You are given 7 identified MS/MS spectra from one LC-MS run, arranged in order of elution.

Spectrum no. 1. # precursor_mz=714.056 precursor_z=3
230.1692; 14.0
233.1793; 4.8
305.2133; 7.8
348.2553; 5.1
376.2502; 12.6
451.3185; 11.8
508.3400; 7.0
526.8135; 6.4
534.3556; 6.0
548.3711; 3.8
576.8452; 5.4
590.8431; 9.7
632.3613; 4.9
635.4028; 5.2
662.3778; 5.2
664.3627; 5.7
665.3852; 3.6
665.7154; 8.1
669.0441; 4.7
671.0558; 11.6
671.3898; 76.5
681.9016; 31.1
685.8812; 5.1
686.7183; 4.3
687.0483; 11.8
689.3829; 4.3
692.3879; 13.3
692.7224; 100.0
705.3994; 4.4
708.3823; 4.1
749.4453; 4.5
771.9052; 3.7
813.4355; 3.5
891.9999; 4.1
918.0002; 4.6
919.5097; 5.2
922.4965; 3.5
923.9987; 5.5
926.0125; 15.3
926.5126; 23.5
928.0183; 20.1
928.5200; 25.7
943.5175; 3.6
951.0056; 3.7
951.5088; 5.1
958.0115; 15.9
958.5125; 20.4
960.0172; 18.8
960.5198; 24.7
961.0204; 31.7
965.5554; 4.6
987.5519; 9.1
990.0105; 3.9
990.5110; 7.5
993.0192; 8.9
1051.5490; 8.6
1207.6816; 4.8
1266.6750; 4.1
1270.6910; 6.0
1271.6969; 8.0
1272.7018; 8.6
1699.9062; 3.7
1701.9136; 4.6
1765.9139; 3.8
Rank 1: [+304.2071]-GK[+304.2071]EEQM[+15.9949]NTM[+15.9949]K[+304.2071]
Match confidence: probable
Molecular formula: C71[13C]21H157N17[15N]6O29S2
Labelled peaks: {"p-CH4SO 3+": 692.72, "y1": 451.32, "b5 2+": 590.84, "cleaved tag": 305.21, "b4 2+": 526.81, "y2-CH4SO": 534.36, "b6 2+": 664.36, "y3-CH4SO": 635.40, "y4-CH4SO": 749.45, "p-NH3 3+": 708.38, "b8 2+": 771.91, "y4": 813.44}

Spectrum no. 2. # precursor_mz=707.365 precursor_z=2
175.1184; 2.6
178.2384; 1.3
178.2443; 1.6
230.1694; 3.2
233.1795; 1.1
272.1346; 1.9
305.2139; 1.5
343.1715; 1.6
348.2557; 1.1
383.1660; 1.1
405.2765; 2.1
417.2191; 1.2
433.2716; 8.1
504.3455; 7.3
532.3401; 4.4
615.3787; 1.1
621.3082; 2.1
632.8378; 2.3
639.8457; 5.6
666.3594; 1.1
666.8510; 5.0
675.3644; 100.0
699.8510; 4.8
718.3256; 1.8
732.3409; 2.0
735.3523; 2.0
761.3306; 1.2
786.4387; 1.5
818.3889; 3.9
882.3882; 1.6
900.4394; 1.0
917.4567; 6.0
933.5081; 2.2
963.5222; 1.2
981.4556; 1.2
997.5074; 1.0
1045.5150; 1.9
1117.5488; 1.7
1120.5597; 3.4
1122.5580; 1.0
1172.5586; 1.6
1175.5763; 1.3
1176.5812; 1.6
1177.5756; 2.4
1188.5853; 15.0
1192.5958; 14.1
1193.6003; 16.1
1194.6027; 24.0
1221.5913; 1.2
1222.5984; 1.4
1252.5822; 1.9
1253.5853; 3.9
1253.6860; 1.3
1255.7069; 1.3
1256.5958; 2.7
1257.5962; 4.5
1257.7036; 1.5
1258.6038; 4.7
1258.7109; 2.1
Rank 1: [+304.2071]-QVM[+15.9949]NGFQNR
Match confidence: probable
Molecular formula: C53[13C]7H97N17[15N]2O18S
Labelled peaks: {"p-CH4SO 2+": 675.36, "b1": 433.27, "a2": 504.35, "y8-CH4SO": 917.46, "b2": 532.34, "y7-CH4SO": 818.39, "y1": 175.12, "b6-CH4SO": 933.51, "y5": 621.31, "a1": 405.28, "y6": 735.35, "y2-NH3": 272.13, "y6-NH3": 718.33, "y7": 882.39, "cleaved tag": 305.21, "b5-CH4SO": 786.44, "b8-H2O M+1": 1222.60, "y8": 981.46, "y3": 417.22, "b8-H2O": 1221.59, "b3-CH4SO": 615.38, "b6": 997.51}

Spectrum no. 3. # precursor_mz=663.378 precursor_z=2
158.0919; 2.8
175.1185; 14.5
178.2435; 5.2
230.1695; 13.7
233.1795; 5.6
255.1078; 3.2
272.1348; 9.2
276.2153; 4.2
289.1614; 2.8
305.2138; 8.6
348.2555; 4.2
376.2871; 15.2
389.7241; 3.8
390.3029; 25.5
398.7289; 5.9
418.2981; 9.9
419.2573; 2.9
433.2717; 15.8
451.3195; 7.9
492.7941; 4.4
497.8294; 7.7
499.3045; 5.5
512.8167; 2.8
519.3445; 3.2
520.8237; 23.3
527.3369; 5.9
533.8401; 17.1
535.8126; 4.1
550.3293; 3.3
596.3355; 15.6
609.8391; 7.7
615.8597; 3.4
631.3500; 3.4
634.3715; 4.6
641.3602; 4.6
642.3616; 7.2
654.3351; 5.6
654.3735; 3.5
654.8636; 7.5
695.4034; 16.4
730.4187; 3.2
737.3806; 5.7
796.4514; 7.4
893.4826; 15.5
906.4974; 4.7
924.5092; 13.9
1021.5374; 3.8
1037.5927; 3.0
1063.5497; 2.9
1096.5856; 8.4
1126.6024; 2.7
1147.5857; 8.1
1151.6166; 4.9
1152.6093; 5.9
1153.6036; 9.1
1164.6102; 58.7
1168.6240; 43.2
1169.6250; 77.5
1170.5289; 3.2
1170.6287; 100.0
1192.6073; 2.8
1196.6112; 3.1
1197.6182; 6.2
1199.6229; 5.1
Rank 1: [+304.2071]-QYVTQINR
Match confidence: confident
Molecular formula: C52[13C]7H97N15[15N]2O17
Labelled peaks: {"b3": 695.40, "b1": 433.27, "b2": 596.34, "y7": 893.48, "y1": 175.12, "b5": 924.51, "y2-NH3": 272.13, "cleaved tag": 305.21, "p-NH3 2+": 654.86, "b4": 796.45, "b5-H2O": 906.50, "p-H2O 2+": 654.37, "y5": 631.35, "y6": 730.42, "b6": 1037.59, "y1-NH3": 158.09, "y2": 289.16}

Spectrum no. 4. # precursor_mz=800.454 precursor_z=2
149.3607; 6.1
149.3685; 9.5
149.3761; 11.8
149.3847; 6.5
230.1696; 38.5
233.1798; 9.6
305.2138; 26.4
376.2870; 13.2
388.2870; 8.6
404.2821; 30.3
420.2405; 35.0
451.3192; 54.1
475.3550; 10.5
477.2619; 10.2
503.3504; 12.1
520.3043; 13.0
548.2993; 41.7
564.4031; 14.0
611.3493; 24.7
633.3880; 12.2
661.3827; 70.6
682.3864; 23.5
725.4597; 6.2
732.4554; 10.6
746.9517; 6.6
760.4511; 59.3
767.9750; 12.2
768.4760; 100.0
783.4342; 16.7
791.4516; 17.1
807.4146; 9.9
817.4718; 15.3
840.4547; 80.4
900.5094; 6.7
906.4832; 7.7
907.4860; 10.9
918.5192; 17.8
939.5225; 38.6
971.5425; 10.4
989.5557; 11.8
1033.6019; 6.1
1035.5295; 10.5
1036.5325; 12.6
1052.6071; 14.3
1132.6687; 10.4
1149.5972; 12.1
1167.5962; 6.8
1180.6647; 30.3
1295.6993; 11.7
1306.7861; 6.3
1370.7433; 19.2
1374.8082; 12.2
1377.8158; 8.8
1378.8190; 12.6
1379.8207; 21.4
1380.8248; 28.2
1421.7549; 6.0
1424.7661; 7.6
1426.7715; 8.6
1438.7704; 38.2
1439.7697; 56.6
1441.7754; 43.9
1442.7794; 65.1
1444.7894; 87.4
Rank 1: [+304.2071]-DGALVGTAC[+57.0215]K[+304.2071]
Match confidence: confident
Molecular formula: C56[13C]14H120N14[15N]4O21S
Labelled peaks: {"y5": 840.45, "b4": 661.38, "b5": 760.45, "y1": 451.32, "b3": 548.30, "y6": 939.52, "b1": 420.24, "y9": 1180.66, "cleaved tag": 305.21, "y2": 611.35, "y3": 682.39, "b7": 918.52, "p-H2O 2+": 791.45, "y4": 783.43, "b6": 817.47, "y7": 1052.61, "a3": 520.30, "a4": 633.39, "b9": 1149.60, "b8": 989.56, "a5": 732.46, "b8-H2O": 971.54, "b2": 477.26, "b7-H2O": 900.51}

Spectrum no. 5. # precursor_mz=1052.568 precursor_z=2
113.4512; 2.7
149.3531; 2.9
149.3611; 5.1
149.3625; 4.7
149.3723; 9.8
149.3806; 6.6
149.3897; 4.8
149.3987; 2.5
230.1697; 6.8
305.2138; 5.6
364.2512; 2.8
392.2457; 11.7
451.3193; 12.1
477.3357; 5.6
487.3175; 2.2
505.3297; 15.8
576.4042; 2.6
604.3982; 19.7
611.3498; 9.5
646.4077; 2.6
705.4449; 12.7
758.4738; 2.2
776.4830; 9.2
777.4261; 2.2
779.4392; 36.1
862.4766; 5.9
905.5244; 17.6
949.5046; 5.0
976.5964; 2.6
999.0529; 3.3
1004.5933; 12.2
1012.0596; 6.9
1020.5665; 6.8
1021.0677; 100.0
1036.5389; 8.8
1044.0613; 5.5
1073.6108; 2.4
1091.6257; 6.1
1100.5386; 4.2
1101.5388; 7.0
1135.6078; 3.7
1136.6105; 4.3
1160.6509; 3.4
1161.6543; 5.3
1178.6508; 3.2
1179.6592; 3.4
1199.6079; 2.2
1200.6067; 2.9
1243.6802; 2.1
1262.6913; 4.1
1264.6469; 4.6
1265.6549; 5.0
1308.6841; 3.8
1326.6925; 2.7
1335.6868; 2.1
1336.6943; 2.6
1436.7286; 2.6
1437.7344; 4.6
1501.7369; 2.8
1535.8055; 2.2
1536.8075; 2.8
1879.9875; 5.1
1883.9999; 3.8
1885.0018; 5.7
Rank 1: [+304.2071]-SIVTAEVSSM[+15.9949]PAC[+57.0215]K[+304.2071]
Match confidence: confident
Molecular formula: C77[13C]14H156N18[15N]4O29S2
Labelled peaks: {"y4": 779.44, "b3": 604.40, "b6": 905.52, "b2": 505.33, "b4": 705.44, "b7": 1004.59, "y1": 451.32, "b1": 392.25, "y2": 611.35, "b5": 776.48, "y7-CH4SO": 1036.54, "p-CH4SO 2+": 1020.57, "b8": 1091.63, "y5-CH4SO": 862.48, "cleaved tag": 305.21, "a2": 477.34, "p-NH3 2+": 1044.06, "y9-CH4SO M+1": 1265.65, "y6-CH4SO": 949.50, "y9-CH4SO": 1264.65, "y8-CH4SO M+1": 1136.61, "y7": 1100.54, "y8-CH4SO": 1135.61, "b9-H2O": 1160.65, "b9 M+1": 1179.66, "b9": 1178.65, "y8 M+1": 1200.61, "y12-CH4SO M+1": 1536.81, "a1": 364.25, "a3": 576.40, "y10-CH4SO M+1": 1336.69, "a7": 976.60, "y11-CH4SO": 1436.73, "b8-H2O": 1073.61, "b5-H2O": 758.47, "y12-CH4SO": 1535.81, "b2-H2O": 487.32, "y8": 1199.61, "y10-CH4SO": 1335.69}

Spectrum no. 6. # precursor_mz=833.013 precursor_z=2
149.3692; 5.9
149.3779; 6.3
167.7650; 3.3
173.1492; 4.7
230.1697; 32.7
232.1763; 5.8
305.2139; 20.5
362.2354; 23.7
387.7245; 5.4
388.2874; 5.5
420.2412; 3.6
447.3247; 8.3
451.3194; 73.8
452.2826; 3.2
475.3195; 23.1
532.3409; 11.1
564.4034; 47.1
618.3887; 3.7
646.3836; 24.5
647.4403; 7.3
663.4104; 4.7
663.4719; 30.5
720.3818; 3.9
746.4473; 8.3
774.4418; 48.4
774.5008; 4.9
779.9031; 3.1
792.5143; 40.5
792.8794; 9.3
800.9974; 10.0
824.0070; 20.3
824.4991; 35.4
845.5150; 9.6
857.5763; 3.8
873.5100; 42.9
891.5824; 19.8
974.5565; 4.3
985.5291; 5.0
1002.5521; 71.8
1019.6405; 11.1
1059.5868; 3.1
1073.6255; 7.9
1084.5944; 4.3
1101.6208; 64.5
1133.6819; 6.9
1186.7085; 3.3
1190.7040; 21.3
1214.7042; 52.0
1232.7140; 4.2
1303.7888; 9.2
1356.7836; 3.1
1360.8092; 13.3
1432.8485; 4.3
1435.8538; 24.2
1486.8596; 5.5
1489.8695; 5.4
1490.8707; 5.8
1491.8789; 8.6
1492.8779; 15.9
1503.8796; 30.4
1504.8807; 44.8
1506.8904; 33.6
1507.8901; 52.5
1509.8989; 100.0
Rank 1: [+304.2071]-GLGNQVEVLK[+304.2071]
Match confidence: confident
Molecular formula: C62[13C]14H131N15[15N]4O21
Labelled peaks: {"y1": 451.32, "b7": 1002.55, "b8": 1101.62, "b9": 1214.70, "b5": 774.44, "y2": 564.40, "b6": 873.51, "y4": 792.51, "p-NH3 2+": 824.50, "y3": 663.47, "b4": 646.38, "b1": 362.24, "b2": 475.32, "y8": 1190.70, "cleaved tag": 305.21, "p-H2O 2+": 824.01, "y5": 891.58, "y6": 1019.64, "b3": 532.34, "a6": 845.52, "y9": 1303.79, "a5": 746.45, "a2": 447.32, "a8": 1073.63, "y7": 1133.68, "b7-NH3": 985.53, "y4-H2O": 774.50, "b8-NH3": 1084.59, "a7": 974.56, "a4": 618.39, "a9": 1186.71}

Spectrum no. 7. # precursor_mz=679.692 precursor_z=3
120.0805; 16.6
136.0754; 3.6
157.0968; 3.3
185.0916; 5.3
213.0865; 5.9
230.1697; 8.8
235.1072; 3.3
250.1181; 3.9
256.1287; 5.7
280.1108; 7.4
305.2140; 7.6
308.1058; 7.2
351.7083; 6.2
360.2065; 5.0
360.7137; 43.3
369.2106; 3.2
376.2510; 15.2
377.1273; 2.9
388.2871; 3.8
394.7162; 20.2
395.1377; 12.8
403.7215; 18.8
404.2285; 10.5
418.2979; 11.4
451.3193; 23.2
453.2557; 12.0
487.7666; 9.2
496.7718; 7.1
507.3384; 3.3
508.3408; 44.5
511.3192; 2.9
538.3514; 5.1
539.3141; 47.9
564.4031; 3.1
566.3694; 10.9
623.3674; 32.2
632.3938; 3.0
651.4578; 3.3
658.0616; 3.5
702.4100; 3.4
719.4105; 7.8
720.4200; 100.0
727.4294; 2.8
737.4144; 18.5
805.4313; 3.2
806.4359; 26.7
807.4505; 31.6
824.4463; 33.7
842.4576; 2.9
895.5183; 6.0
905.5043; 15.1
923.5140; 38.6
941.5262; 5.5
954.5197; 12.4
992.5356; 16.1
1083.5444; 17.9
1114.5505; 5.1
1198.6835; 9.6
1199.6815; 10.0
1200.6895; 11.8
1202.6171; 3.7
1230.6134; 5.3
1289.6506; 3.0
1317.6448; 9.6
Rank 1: [+304.2071]-AYPTSVC[+57.0215]FSPDGK[+304.2071]
Match confidence: confident
Molecular formula: C79[13C]14H143N17[15N]4O27S
Labelled peaks: {"y4": 720.42, "b2": 539.31, "y2": 508.34, "y4 2+": 360.71, "b6": 923.51, "b5": 824.45, "y3": 623.37, "y5": 807.45, "b5-H2O": 806.44, "y1": 451.32, "b4": 737.41, "b7": 1083.54, "imm. F": 120.08, "b1": 376.25, "b6-H2O": 905.50, "internal C[+57.0215]FS": 395.14, "y6": 954.52, "y5 2+": 404.23, "b9": 1317.64, "b4-H2O": 719.41, "cleaved tag": 305.21, "internal C[+57.0215]F-CO": 280.11, "internal C[+57.0215]F": 308.11, "y4-H2O 2+": 351.71, "a6": 895.52, "internal PD": 213.09, "internal SP": 185.09, "b8": 1230.61, "y7": 1114.55, "a8": 1202.62, "imm. Y": 136.08, "y4-H2O": 702.41, "internal SP-CO": 157.10, "internal FS": 235.11, "a9": 1289.65, "internal C[+57.0215]FS-H2O": 377.13, "a2": 511.32}

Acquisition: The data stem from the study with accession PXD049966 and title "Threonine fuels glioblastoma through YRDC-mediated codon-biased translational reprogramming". The sample was sourced from Homo sapiens. Cleaved with trypsin. Tandem mass spectra were obtained on Orbitrap Fusion Lumos by means of HCD fragmentation.